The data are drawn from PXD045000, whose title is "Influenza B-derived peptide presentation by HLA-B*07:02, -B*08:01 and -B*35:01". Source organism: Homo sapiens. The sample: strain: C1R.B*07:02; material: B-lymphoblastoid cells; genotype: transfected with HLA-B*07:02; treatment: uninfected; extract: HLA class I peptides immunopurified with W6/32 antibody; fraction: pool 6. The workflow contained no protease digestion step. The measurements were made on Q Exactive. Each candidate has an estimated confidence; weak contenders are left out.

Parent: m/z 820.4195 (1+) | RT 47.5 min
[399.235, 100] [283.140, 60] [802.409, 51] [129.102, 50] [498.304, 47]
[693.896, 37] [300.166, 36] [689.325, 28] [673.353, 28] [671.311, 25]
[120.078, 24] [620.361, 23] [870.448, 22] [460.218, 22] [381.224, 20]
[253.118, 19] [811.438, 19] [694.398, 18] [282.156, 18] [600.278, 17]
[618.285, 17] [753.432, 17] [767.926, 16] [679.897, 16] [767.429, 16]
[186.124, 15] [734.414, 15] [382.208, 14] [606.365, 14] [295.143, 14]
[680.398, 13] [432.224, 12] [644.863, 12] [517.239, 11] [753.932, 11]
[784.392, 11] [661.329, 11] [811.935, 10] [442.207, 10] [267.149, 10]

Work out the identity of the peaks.
mz,ion
673.353,y8
460.218,b5
517.239,b6
618.285,b7
689.325,b8
442.207,b5-H2O
600.278,b7-H2O
671.311,b8-H2O
432.224,a5
661.329,a8
802.409,precursor-H2O

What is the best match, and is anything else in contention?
{"FPGSAGTAL": "99%"}

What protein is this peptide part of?
Early growth response protein 1 (EGR1, P18146), residues 225 to 233.